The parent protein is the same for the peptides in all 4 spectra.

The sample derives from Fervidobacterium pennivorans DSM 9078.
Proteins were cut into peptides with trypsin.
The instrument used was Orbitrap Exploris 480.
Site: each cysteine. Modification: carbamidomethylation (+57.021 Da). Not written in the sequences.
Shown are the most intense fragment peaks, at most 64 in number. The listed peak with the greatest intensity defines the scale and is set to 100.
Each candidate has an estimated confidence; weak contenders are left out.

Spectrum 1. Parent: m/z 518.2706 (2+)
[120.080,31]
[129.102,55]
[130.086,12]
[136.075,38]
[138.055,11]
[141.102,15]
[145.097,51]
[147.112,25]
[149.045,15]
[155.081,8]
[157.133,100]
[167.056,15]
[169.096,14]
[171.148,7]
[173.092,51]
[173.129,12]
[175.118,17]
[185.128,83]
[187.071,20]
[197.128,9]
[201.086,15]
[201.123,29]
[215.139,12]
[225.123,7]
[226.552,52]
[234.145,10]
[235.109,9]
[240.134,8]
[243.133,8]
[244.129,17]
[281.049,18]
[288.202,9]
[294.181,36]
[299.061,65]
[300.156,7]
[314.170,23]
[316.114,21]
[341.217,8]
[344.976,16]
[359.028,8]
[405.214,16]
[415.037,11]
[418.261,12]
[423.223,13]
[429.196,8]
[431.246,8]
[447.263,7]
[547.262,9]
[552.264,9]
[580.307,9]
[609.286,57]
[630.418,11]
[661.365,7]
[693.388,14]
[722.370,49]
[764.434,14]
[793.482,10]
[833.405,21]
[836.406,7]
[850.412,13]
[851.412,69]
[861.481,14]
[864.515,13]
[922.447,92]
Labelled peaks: 157.13 -> a2, 922.45 -> y8, 185.13 -> b2, 851.41 -> y7, 609.29 -> y5, 129.10 -> y1-H2O, 173.09 -> internal AE-CO, 722.37 -> y6, 294.18 -> y2, 120.08 -> imm. F, 147.11 -> y1, 314.17 -> b3, 316.11 -> internal GEE, 833.41 -> y7-H2O, 187.07 -> internal GE, 405.21 -> y3-H2O, 201.09 -> internal AE, 423.22 -> y3, 130.09 -> y1-NH3, 215.14 -> internal EL-CO, 552.26 -> y4, 429.20 -> internal ELGE, 243.13 -> internal EL, 225.12 -> internal EL-H2O, 300.16 -> internal ELG
Interpretation: IAELGEEFK
P(correct): 0.99

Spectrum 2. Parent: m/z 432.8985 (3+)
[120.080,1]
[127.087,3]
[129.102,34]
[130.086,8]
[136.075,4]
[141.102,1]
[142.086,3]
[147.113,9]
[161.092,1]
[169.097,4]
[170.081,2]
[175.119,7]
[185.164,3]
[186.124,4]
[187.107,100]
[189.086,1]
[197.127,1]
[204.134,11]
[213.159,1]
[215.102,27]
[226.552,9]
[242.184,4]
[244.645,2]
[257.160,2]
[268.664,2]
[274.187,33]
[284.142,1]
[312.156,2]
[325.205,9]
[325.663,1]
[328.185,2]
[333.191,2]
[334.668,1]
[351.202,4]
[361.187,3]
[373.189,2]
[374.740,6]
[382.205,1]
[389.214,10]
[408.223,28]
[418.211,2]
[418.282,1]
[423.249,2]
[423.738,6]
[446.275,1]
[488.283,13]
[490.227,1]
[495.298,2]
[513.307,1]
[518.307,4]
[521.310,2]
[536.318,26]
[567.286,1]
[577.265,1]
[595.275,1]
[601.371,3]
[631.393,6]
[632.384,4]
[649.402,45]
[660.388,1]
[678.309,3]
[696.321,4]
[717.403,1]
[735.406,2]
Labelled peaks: 274.19 -> y2, 488.28 -> y4, 389.21 -> y3, 175.12 -> y1, 136.08 -> imm. Y, 696.32 -> b6, 601.37 -> y5, 678.31 -> b6-H2O, 257.16 -> y2-NH3, 244.65 -> y4 2+, 189.09 -> b2, 577.27 -> b5-H2O, 161.09 -> a2, 595.28 -> b5
Interpretation: TSKDYTIVDVR
P(correct): 0.99
Probably co-isolated: DVLKGFGK, 2+, precursor 432.25. Ions: 147.11 -> y1, 204.13 -> y2, 215.10 -> b2, 328.19 -> b3, 351.20 -> y3, 408.22 -> y4, 513.31 -> b5, 536.32 -> y5, 649.40 -> y6

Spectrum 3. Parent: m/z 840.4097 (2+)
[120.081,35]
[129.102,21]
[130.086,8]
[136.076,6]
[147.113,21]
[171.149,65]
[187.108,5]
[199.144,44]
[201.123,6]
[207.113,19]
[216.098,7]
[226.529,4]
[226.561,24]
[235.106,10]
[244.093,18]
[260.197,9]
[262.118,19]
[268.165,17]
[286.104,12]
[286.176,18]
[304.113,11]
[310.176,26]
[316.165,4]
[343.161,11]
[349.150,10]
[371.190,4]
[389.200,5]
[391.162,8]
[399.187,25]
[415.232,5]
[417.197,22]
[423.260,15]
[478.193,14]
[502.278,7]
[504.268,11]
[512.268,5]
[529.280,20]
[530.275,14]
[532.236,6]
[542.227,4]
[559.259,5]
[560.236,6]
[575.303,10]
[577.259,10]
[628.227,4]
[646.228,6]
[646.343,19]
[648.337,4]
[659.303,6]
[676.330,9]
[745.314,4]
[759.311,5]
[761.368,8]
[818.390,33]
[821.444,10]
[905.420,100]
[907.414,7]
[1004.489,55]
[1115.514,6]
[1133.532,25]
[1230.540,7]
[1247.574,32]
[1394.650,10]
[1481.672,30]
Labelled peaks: 905.42 -> y9, 171.15 -> a2, 1004.49 -> y10, 199.14 -> b2, 120.08 -> imm. F, 818.39 -> y8, 1247.57 -> y12, 1481.67 -> y14, 1133.53 -> y11, 147.11 -> y1, 129.10 -> y1-H2O, 529.28 -> b5-H2O, 262.12 -> internal FN, 207.11 -> internal SF-CO, 646.34 -> y6, 286.18 -> b3, 244.09 -> internal NE, 268.17 -> b3-H2O, 478.19 -> internal SFNE, 504.27 -> y4, 343.16 -> internal NEV, 1394.65 -> y13, 575.30 -> y5, 235.11 -> internal SF, 349.15 -> internal SFN, 676.33 -> b6, 260.20 -> y2, 130.09 -> y1-NH3, 391.16 -> internal FNE, 761.37 -> y7, 216.10 -> internal NE-CO, 1230.54 -> y12-NH3, 659.30 -> b6-NH3, 1115.51 -> y11-H2O, 187.11 -> internal VS, 415.23 -> b4-H2O, 648.34 -> a6
Interpretation: VVSFNEVSGDAADEIK
P(correct): 0.99

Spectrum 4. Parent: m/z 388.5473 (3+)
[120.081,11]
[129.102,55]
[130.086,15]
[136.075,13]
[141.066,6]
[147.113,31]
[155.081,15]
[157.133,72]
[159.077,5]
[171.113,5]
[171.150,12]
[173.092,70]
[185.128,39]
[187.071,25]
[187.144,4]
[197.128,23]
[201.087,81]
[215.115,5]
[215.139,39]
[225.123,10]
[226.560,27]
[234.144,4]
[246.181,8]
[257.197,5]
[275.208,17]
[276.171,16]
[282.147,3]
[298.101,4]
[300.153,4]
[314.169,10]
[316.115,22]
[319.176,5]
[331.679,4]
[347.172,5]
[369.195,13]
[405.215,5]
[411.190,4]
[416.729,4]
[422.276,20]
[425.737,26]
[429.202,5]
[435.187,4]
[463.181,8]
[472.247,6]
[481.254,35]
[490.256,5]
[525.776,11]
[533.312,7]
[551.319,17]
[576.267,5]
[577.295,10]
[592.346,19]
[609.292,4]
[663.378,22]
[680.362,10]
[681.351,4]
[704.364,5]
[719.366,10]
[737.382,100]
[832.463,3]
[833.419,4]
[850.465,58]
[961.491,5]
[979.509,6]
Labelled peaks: 737.38 -> y6, 201.09 -> internal AE, 157.13 -> a2, 173.09 -> internal AE-CO, 850.47 -> y7, 129.10 -> y1-H2O, 185.13 -> b2, 481.25 -> y8-H2O 2+, 147.11 -> y1, 425.74 -> y7 2+, 187.07 -> internal GE, 316.12 -> internal GEE, 422.28 -> y3, 551.32 -> y4, 275.21 -> y2, 276.17 -> internal FK, 130.09 -> y1-NH3, 369.20 -> y6 2+, 525.78 -> y9 2+, 120.08 -> imm. F, 314.17 -> b3, 680.36 -> y5, 719.37 -> y6-H2O, 463.18 -> internal GEEF, 533.31 -> y4-H2O, 979.51 -> y8, 490.26 -> y8 2+, 257.20 -> y2-H2O, 159.08 -> internal GE-CO, 171.11 -> internal LG, 405.22 -> internal EFK, 961.49 -> y8-H2O, 300.15 -> internal ELG, 331.68 -> y5-H2O 2+, 416.73 -> y7-H2O 2+, 298.10 -> internal GEE-H2O, 832.46 -> y7-H2O, 282.15 -> internal ELG-H2O
Interpretation: IAELGEEFKK
P(correct): 0.99

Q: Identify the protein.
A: Protein-export membrane protein SecF (secF, H9UE73).

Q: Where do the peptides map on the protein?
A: TSKDYTIVDVR (48-58), IAELGEEFK (61-69), IAELGEEFKK (61-70), VVSFNEVSGDAADEIK (123-138).

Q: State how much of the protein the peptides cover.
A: Coverage 12% (37/298 residues).